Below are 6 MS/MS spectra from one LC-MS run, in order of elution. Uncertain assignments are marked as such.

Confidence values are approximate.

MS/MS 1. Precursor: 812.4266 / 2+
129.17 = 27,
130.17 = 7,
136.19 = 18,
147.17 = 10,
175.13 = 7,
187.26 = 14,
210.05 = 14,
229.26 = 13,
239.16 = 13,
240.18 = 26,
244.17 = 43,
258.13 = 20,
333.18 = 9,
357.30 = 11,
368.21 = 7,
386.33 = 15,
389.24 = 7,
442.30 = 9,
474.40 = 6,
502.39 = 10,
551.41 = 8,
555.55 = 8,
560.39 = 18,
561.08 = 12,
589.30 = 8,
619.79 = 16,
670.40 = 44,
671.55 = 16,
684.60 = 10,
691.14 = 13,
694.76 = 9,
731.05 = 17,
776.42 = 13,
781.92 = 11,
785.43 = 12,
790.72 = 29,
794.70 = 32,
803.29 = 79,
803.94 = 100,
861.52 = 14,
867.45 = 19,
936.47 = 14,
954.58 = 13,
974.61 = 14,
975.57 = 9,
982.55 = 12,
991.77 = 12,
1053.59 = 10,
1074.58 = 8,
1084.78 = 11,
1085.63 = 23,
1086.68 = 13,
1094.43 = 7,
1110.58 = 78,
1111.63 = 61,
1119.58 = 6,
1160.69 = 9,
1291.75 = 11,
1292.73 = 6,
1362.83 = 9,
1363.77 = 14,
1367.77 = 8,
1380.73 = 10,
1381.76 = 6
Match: [Acetyl]-TIEKPVEDPSELPK
Est. probability: 0.65
Explained peaks:
* 129.17 = y1-H2O
* 147.17 = y1
* 229.26 = a2
* 239.16 = b2-H2O
* 244.17 = y2
* 357.30 = y3
* 368.21 = b3-H2O
* 386.33 = b3
* 619.79 = y11²⁺
* 670.40 = y6
* 671.55 = y6+i
* 684.60 = y12²⁺
* 785.43 = y7
* 803.29 = prec-H2O²⁺
* 936.47 = b8-H2O
* 954.58 = b8
* 1110.58 = y10
* 1111.63 = y10+i
* 1362.83 = b12-H2O
* 1363.77 = b12-NH3
* 1367.77 = y12
* 1380.73 = b12
* 1381.76 = b12+i

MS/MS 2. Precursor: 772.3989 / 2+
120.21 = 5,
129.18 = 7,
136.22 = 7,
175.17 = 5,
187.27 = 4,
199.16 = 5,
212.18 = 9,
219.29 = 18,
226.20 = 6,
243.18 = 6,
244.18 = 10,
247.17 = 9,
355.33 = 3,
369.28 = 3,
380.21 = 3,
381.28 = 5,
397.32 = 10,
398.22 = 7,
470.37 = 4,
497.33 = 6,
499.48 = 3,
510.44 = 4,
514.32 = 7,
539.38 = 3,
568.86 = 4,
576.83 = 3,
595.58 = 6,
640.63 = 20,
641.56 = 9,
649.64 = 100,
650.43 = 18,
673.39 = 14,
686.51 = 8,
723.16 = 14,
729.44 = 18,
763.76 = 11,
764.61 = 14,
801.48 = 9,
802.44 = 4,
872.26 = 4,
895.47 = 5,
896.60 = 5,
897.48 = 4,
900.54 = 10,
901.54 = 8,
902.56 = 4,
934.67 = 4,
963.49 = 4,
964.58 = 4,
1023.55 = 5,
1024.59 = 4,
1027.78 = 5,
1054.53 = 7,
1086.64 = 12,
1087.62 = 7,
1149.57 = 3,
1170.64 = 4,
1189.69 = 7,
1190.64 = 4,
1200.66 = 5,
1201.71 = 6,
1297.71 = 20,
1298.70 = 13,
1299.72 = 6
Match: VFPNGEVQYLH[Oxidation]PK
Est. probability: 0.75
Explained peaks:
* 120.21 = immonium F
* 129.18 = y1-H2O
* 136.22 = immonium Y
* 219.29 = a2
* 226.20 = y2-H2O
* 244.18 = y2
* 247.17 = b2
* 380.21 = y3-NH3
* 397.32 = y3
* 497.33 = b5-H2O
* 510.44 = y4
* 640.63 = y11-H2O²⁺
* 649.64 = y11²⁺
* 673.39 = y5
* 723.16 = y12²⁺
* 763.76 = prec-H2O²⁺
* 801.48 = y6
* 802.44 = y6+i
* 900.54 = y7
* 901.54 = y7+i
* 1086.64 = y9
* 1087.62 = y9+i
* 1200.66 = y10
* 1297.71 = y11
* 1298.70 = y11+i

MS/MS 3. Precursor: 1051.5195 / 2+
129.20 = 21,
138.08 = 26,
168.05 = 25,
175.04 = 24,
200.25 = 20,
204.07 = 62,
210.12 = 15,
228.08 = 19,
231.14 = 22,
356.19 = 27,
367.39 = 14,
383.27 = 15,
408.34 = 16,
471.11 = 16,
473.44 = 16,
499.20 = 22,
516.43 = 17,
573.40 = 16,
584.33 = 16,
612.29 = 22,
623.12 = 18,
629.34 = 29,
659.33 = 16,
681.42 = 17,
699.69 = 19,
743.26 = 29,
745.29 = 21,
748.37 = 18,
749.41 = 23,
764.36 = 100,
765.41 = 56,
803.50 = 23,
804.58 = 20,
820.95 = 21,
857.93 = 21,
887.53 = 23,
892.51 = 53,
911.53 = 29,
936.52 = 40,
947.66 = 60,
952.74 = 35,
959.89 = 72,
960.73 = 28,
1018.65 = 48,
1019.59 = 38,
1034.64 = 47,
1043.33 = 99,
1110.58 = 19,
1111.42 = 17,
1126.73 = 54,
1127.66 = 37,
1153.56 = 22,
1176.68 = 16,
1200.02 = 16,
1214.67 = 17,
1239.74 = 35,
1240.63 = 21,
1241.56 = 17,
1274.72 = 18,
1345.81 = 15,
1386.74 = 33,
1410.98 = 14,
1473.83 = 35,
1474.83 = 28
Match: QVQC[Carbamidomethyl]ISFIAYKP[Oxidation]PSFTEA
Est. probability: 0.35
Other candidates: QVQC[Carbamidomethyl]ISFIAYKPP[Oxidation]SFTEA, 0.35
Explained peaks under the best match:
* 200.25 = a2
* 210.12 = b2-H2O
* 228.08 = b2
* 356.19 = b3
* 499.20 = b4-NH3
* 516.43 = b4
* 612.29 = b5-NH3
* 629.34 = b5
* 764.36 = y7
* 765.41 = y7+i
* 892.51 = y8
* 1126.73 = y10
* 1127.66 = y10+i
* 1239.74 = y11
* 1240.63 = y11+i
* 1386.74 = y12
* 1473.83 = y13
* 1474.83 = y13+i

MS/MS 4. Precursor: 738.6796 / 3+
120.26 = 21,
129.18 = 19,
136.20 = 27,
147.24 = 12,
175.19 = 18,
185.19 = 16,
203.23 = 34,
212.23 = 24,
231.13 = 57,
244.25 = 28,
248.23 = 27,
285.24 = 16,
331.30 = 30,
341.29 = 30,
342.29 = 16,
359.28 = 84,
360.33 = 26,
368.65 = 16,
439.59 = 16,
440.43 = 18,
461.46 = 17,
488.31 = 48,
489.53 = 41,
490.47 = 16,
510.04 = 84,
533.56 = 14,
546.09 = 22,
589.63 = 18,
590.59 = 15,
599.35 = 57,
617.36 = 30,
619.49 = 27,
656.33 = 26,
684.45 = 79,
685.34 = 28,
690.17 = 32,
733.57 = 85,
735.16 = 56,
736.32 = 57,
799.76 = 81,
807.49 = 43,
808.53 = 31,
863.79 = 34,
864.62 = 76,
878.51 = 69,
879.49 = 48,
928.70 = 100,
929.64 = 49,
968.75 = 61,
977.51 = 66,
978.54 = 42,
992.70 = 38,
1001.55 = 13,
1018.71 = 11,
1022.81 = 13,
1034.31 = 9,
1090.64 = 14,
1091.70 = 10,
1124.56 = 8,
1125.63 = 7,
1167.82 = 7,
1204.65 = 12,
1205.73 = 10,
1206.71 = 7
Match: [Delta:H(2)C(2)]-FGQEEETYNIVAAHGYFGR
Est. probability: 0.85
Precursor mass error: -0.4 ppm | Bonds covered: 14 of 18 | Order taken from the database: F1-G2, G15-G18
Explained peaks:
* 120.26 = immonium F
* 136.20 = immonium Y
* 175.19 = y1
* 203.23 = a2
* 231.13 = b2
* 331.30 = a3
* 359.28 = b3
* 360.33 = b3+i
* 368.65 = y6²⁺
* 488.31 = b4
* 533.56 = y14³⁺
* 546.09 = y10²⁺
* 599.35 = y5
* 617.36 = b5
* 619.49 = b10²⁺ or y16³⁺
* 684.45 = y12²⁺
* 735.16 = y13²⁺
* 736.32 = y6
* 799.76 = y14²⁺
* 807.49 = y7
* 863.79 = y15²⁺
* 878.51 = y8
* 879.49 = y8+i
* 928.70 = y16²⁺
* 977.51 = y9
* 978.54 = y9+i
* 992.70 = y17²⁺
* 1090.64 = y10
* 1091.70 = y10+i
* 1124.56 = b9
* 1204.65 = y11
* 1205.73 = y11+i

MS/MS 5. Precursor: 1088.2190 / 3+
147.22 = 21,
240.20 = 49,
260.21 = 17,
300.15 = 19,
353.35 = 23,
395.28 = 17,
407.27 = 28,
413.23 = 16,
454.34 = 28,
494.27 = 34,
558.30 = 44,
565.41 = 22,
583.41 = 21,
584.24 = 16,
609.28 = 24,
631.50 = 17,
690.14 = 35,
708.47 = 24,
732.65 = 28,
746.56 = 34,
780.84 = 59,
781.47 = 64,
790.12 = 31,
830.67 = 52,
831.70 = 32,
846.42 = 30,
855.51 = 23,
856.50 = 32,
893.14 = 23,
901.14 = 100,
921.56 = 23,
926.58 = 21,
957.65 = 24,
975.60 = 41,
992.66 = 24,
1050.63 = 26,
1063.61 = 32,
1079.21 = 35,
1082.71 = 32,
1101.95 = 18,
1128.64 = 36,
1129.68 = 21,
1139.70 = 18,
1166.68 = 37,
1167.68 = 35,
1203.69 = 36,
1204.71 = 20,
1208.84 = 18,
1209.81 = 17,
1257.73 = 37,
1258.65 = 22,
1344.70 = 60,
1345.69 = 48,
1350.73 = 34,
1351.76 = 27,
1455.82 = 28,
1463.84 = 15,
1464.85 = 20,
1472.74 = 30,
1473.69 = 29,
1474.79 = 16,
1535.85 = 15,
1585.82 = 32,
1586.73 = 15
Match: [Delta:H(2)C(2)]-VNITEKPIASSPDLSVLQSEDSAFVDSPYK
Est. probability: 0.85
Precursor mass error: +1.8 ppm | Bonds covered: 22 of 29 | Order taken from the database: V1-N2, K6-I8, P12-D13, D21-S22, P28-Y29
Explained peaks:
* 147.22 = y1
* 240.20 = b2
* 353.35 = b3
* 407.27 = y3
* 454.34 = b4
* 494.27 = y4
* 565.41 = b5-H2O
* 583.41 = b5
* 609.28 = y5
* 690.14 = b13²⁺
* 708.47 = y6
* 746.56 = b14²⁺
* 790.12 = b15²⁺
* 830.67 = b16-H2O²⁺
* 855.51 = y7
* 921.56 = b8
* 926.58 = y8
* 975.60 = b9-NH3
* 992.66 = b9
* 1128.64 = y10
* 1129.68 = y10+i
* 1166.68 = b11
* 1167.68 = b11+i
* 1257.73 = y11
* 1258.65 = y11+i
* 1344.70 = y12
* 1345.69 = y12+i
* 1455.82 = y27²⁺
* 1463.84 = a14
* 1472.74 = y13
* 1473.69 = y13+i
* 1585.82 = y14
* 1586.73 = y14+i

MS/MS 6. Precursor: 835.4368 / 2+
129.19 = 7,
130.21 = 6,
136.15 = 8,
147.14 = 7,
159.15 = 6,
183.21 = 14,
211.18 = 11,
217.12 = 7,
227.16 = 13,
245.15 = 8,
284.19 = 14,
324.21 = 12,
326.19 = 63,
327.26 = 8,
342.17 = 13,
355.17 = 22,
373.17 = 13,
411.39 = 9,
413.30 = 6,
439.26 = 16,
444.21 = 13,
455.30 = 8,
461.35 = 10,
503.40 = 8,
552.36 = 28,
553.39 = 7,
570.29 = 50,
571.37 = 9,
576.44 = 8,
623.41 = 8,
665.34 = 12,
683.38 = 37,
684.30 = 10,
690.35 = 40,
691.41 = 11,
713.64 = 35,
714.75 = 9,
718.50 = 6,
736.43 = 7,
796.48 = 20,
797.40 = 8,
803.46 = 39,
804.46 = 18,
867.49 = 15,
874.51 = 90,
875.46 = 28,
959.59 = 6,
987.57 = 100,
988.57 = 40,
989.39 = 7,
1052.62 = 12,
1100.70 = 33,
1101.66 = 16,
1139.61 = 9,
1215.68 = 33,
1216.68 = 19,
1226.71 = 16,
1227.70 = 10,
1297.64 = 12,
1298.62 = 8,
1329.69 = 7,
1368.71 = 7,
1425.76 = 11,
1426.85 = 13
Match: [Acetyl]-DSPLDIIAINDTGGVK
Est. probability: 0.80
Explained peaks:
* 129.19 = y1-H2O
* 147.14 = y1
* 217.12 = a2
* 227.16 = b2-H2O
* 245.15 = b2
* 324.21 = b3-H2O
* 342.17 = b3
* 444.21 = y5-NH3
* 455.30 = b4
* 461.35 = y5
* 552.36 = b5-H2O
* 553.39 = b5-H2O+i
* 570.29 = b5
* 571.37 = b5+i
* 576.44 = y6
* 665.34 = b6-H2O
* 683.38 = b6
* 684.30 = b6+i
* 690.35 = y7
* 691.41 = y7+i
* 713.64 = y14²⁺
* 796.48 = b7
* 797.40 = b7+i
* 803.46 = y8
* 804.46 = y8+i
* 867.49 = b8
* 874.51 = y9
* 875.46 = y9+i
* 987.57 = y10
* 988.57 = y10+i
* 1100.70 = y11
* 1101.66 = y11+i
* 1215.68 = y12
* 1216.68 = y12+i
* 1425.76 = y14

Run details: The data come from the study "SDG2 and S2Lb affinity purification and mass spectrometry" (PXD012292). The sample material stems from Arabidopsis thaliana. Recorded for this sample: material: seedlings; time: 10 days old. Protease: trypsin. Acquisition instrument: Orbitrap Fusion. The fragment scans are low resolution (about ±0.5 m/z).